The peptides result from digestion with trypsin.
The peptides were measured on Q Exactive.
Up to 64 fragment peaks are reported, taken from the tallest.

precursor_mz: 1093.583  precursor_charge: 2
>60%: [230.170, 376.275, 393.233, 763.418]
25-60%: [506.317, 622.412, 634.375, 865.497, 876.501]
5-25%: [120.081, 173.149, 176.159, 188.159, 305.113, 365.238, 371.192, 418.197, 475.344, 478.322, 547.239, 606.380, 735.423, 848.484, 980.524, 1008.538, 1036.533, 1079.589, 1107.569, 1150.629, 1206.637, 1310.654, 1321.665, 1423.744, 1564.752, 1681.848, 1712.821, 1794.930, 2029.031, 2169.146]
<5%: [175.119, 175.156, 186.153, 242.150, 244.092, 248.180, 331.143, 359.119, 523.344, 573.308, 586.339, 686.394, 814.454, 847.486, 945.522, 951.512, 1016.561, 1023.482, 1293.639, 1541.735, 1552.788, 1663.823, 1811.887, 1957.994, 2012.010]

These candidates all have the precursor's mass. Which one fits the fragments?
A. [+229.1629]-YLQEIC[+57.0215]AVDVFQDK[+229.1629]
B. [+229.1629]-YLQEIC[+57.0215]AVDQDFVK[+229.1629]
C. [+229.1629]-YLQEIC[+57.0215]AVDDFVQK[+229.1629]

Answer: B ([+229.1629]-YLQEIC[+57.0215]AVDQDFVK[+229.1629]). b and y ion matches: 17 for A, 20 for B and 17 for C.

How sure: 0.99
Peaks accounted for: 120.08 is immonium F, 230.17 is intact tag, 242.15 is int LQ, 244.09 is int DQ, 331.14 is int C[+57.0215]AV, 359.12 is int DQD, 365.24 is a1, 371.19 is int LQE, 376.28 is y1, 393.23 is b1, 475.34 is y2, 478.32 is a2, 506.32 is b2, 606.38 is a3, 622.41 is y3, 634.38 is b3, 735.42 is a4, 763.42 is b4, 847.49 is y5-18, 865.50 is y5, 876.50 is b5, 980.52 is y6, 1008.54 is a6, 1036.53 is b6, 1079.59 is y7, 1107.57 is b7, 1150.63 is y8, 1206.64 is b8, 1293.64 is y9-17, 1310.65 is y9, 1321.67 is b9, 1423.74 is y10, 1552.79 is y11, 1564.75 is b11, 1663.82 is y12-17